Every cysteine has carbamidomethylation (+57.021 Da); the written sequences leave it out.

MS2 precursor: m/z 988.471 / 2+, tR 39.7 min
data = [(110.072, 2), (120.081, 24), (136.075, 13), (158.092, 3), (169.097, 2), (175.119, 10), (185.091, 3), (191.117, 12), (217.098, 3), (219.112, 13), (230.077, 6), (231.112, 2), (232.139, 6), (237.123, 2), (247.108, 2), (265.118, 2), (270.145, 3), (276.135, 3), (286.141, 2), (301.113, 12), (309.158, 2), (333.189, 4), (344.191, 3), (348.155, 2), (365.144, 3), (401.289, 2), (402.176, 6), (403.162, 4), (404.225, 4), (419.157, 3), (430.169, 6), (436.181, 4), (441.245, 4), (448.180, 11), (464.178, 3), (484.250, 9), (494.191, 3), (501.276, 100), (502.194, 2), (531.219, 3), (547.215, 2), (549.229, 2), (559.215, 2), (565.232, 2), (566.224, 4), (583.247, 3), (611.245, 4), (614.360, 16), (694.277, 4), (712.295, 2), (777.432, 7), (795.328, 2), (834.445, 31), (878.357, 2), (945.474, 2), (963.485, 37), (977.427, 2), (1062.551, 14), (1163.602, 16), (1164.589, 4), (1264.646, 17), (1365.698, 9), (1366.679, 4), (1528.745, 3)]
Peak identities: imm(F) = 120.081, imm(Y) = 136.075, y(1)-NH3 = 158.092, int(PA) = 169.097, y(1) = 175.119, a(2) = 191.117, b(2) = 219.112, int(GGD) = 230.077, y(2) = 232.139, int(YT-CO) = 237.123, int(YT-H2O) = 247.108, int(YT) = 265.118, int(PAT) = 270.145, b(3) = 276.135, int(VEG) = 286.141, int(AGGD) = 301.113, y(3) = 333.189, y(4) = 404.225, b(5)-H2O = 430.169, b(5) = 448.180, y(5)-NH3 = 484.250, y(5) = 501.276, a(6) = 583.247, b(6) = 611.245, y(6) = 614.360, b(7)-H2O = 694.277, b(7) = 712.295, y(7) = 777.432, b(8)-H2O = 795.328, y(8) = 834.445, y(9)-H2O = 945.474, y(9) = 963.485, y(10) = 1062.551, y(11) = 1163.602, y(12) = 1264.646, y(13) = 1365.698, y(14) = 1528.745
Ranking: {"FAGGDYTTTVEGYIPATGR": "very high"}
Modifications: none; Chemical formula: C88H130N22O30; Explained intensity: 84%; Cleavages seen: 16 of 18; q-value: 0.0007; From protein: proline--tRNA ligase (DASC09_036560, A0AAV5QP41); Protein positions: 379-397; Observed mass: 1974.927 Da

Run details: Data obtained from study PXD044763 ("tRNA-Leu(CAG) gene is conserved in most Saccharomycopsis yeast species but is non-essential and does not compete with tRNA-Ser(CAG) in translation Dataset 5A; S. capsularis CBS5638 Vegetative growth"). This one is from Saccharomycopsis capsularis. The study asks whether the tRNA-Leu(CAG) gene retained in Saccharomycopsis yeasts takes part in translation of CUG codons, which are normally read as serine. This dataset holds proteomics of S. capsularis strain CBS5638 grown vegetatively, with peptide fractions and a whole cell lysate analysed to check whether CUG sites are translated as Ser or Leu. Recorded for this sample: strain: CBS5638; material: cells; time: 3 days (vegetative growth); medium: YPD agar. Proteolysis was carried out with trypsin. Acquisition: HCD on Q Exactive.